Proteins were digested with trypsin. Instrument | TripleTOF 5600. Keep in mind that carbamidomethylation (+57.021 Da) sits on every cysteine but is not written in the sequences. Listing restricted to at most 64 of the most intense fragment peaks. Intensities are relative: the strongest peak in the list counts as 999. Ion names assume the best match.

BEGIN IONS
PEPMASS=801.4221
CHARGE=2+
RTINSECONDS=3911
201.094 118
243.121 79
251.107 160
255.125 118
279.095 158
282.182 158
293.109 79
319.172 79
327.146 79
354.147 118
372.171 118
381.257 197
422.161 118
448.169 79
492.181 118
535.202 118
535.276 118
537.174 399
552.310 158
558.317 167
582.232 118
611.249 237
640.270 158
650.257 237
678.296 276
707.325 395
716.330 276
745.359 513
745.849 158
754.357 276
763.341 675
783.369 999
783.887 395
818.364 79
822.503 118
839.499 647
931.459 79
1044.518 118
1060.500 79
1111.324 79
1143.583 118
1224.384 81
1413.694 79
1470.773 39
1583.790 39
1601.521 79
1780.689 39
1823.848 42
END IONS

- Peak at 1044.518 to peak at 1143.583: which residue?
  The observed gap, 99.065, agrees with the residue mass of valine (V), 99.068.

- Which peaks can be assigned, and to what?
  a2 (251.107) | b2 (279.095) | int. EEL (372.171) | b4 (537.174) | int. PALVGN (552.310) | y6 (558.317) | b5 (650.257) | b6 (763.341) | y9 (839.499) | b8 (931.459) | b9 (1044.518) | b10 (1143.583) | b13 (1413.694) | b14 (1470.773)

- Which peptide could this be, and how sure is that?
  DYEELLPALVGNVGL 99%

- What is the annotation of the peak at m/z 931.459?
  Peak at m/z 931.459, assigned b8: the first 8 residues (DYEELLPA), charge 1+.

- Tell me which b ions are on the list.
  b2, b4, b5, b6, b8, b9, b10, b13 and b14.